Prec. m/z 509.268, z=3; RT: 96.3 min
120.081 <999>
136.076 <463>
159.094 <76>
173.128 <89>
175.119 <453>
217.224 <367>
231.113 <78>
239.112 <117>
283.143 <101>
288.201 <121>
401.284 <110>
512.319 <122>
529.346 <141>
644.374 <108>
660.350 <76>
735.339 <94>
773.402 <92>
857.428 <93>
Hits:
* ISFYLEEDQLLR (99%)
Formula: C70H108N16O22
Share of listed intensity explained: 73%
Bond coverage: 6 of 11
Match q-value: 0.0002
Taxon: Streptococcus mutans
Precursor neutral mass: 1524.782 Da
Assignments:
120.081: imm(F)
136.076: imm(Y)
173.128: a2
175.119: y1
288.201: y2
401.284: y3
512.319: y4-NH3
529.346: y4
644.374: y5
773.402: y6

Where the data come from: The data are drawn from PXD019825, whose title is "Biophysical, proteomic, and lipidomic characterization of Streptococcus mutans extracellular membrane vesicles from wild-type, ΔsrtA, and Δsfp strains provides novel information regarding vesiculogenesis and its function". The sample was taken from Streptococcus mutans serotype C. Conditions of this sample: material: cytoplasmic membrane; medium: Terleckyj defined medium; genotype: sfp deletion. The digest was prepared with trypsin. The instrument used was Q Exactive HF.